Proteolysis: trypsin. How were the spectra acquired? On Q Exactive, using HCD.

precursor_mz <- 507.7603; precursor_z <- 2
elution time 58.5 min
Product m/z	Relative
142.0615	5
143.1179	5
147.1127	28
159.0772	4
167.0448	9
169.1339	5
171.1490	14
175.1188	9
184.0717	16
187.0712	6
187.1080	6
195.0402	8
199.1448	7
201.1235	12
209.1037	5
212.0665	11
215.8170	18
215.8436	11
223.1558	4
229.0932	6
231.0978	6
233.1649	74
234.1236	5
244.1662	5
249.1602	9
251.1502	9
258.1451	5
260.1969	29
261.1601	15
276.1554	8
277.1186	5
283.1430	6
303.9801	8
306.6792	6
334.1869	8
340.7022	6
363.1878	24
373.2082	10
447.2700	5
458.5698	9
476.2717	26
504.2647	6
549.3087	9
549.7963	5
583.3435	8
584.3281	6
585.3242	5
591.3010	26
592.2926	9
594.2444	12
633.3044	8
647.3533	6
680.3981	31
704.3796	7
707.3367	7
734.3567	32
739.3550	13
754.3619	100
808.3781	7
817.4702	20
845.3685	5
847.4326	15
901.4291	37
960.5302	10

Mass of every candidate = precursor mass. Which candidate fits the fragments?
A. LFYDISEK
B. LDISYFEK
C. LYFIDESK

Candidate A.

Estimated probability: 99%
Interpreted peaks:
754.3619  y6
233.1649  a2
901.4291  y7
147.1127  y1
476.2717  y4
591.3010  y5
363.1878  y3
261.1601  b2
201.1235  int. IS
276.1554  y2
258.1451  y2-H2O
Likely also present: NNPVHLITEEDLK/3 at m/z 507.94, with b2 229.0932, y2 260.1969, y4 504.2647, y5 633.3044, y6 734.3567, y8 960.5302